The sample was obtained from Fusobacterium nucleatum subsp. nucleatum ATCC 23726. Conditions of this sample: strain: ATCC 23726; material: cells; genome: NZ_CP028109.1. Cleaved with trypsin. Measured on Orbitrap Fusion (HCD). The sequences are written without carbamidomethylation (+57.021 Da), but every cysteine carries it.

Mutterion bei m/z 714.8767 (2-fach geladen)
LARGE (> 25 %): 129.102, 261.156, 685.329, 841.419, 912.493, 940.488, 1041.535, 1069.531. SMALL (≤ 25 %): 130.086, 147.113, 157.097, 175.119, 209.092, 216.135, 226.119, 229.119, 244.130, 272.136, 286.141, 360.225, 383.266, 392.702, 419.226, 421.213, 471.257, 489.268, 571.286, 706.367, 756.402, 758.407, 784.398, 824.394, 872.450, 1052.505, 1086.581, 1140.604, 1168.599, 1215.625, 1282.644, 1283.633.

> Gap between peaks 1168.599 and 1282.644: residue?
Gap of 114.045 observed, consistent with residue mass 114.043 for asparagine (N).

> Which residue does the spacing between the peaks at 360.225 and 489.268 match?
Delta = 129.043; match: glutamate (E) (residue mass 129.043).

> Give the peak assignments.
y1-H2O: 129.102
y1-NH3: 130.086
y1: 147.113
int VG: 157.097
int DL: 229.119
y2-NH3: 244.130
y2: 261.156
b2: 272.136
int DLG: 286.141
y3: 360.225
b7++: 392.702
b8++: 421.213
y4-H2O: 471.257
y4: 489.268
b5: 571.286
b6: 685.329
parent-NH3++: 706.367
a7: 756.402
b7: 784.398
b8-NH3: 824.394
b8: 841.419
a9: 912.493
b9: 940.488
a10: 1041.535
b10-NH3: 1052.505
b10: 1069.531
a11: 1140.604
b11: 1168.599
b12: 1282.644

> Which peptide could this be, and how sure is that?
RDLGENVGVEVNK
How sure: very strong
Competing matches: n/a

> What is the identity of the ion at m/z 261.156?
The ion y2 gives the peak at m/z 261.156; it corresponds to the last 2 residues (NK), charge 1+.

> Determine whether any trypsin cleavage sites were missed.
Yes, 1: after R1.